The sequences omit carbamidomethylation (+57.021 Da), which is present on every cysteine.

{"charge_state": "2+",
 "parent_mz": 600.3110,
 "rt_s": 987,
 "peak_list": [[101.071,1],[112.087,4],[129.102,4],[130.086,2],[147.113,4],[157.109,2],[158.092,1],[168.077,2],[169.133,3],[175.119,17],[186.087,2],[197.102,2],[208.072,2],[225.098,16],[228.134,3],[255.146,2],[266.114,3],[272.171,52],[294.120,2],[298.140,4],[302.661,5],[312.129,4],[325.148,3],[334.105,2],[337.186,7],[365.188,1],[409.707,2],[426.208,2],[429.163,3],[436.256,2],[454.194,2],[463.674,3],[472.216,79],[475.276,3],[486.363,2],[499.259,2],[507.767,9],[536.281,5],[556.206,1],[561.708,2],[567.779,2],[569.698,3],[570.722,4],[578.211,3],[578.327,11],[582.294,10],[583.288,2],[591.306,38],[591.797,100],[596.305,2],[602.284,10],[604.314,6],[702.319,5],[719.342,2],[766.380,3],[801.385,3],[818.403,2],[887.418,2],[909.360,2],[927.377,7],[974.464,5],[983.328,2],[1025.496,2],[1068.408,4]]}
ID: QGPVVDESGRR - 99%
Modified residues: none
Calculated mass: 1198.6054 Da
Precursor error: +1.7 ppm
Matched intensity: 45%
Bond coverage: 7 of 10
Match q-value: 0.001
Residues the ladder does not order: P3-V4, S8-R10
Ion assignments: 101.071 (a1), 112.087 (imm. R-NH3), 157.109 (y1-H2O), 158.092 (a2), 168.077 (b2-H2O), 175.119 (y1), 186.087 (b2), 255.146 (a3), 266.114 (b3-NH3), 302.661 (y5^2), 365.188 (b4-NH3), 409.707 (y7^2), 475.276 (y4), 499.259 (y9-NH3^2), 507.767 (y9^2), 536.281 (y10^2), 591.306 (prec-H2O^2), 591.797 (prec-NH3^2), 596.305 (b6), 604.314 (y5), 702.319 (y6-NH3), 719.342 (y6), 801.385 (y7-NH3), 818.403 (y7), 1025.496 (b10)

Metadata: The sample derives from Marchantia polymorpha. The sample: run type: fraction series; material: thallus with rhizoids; pooled conditions: Tak-1, Tak-2, Mpfer-1, Mpmri-1; extract: strong cation exchange fractionation; fraction: SCX fraction 7. Digestion enzyme: trypsin. Spectra from Q Exactive Plus, fragmentation method HCD.